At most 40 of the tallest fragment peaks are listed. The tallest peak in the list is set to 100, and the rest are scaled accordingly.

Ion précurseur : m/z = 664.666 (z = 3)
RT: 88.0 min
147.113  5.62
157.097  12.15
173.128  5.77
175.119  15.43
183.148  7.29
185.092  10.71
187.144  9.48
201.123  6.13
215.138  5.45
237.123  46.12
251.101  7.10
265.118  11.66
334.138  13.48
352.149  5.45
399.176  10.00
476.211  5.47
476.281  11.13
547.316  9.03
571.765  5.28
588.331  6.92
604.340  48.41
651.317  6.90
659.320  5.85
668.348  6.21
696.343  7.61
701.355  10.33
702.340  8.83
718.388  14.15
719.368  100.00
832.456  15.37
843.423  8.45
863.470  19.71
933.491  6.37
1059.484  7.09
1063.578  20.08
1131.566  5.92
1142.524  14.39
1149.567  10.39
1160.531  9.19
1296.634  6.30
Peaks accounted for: 175.119 is y1; 476.281 is y4; 547.316 is y5; 604.340 is y6; 719.368 is y7; 832.456 is y8; 933.491 is y9; 1149.567 is y11; 1296.634 is y12; 185.092 is b2; 696.343 is b6; 843.423 is b7; 1059.484 is b9; 1160.531 is b10; 701.355 is y7-H2O; 702.340 is y7-NH3; 1131.566 is y11-H2O; 1142.524 is b10-H2O; 571.765 is b10-H2O++; 157.097 is a2; 668.348 is a6; 187.144 is internal TI-CO; 215.138 is internal TI; 399.176 is internal FNH
First choice: SPIFNHFSETIN[Deamidated]GASTLR, 99%
Chemical formula: C88H134N24O29
Share of listed intensity explained: 65%
Bond coverage: 10 of 17
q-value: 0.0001
Organism: Mytilus edulis
Precursor neutral mass: 1990.976 Da

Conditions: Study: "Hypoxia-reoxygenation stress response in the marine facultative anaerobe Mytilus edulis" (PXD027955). Material from Mytilus edulis was analysed. Digestion: trypsin. MS/MS acquired on Q Exactive.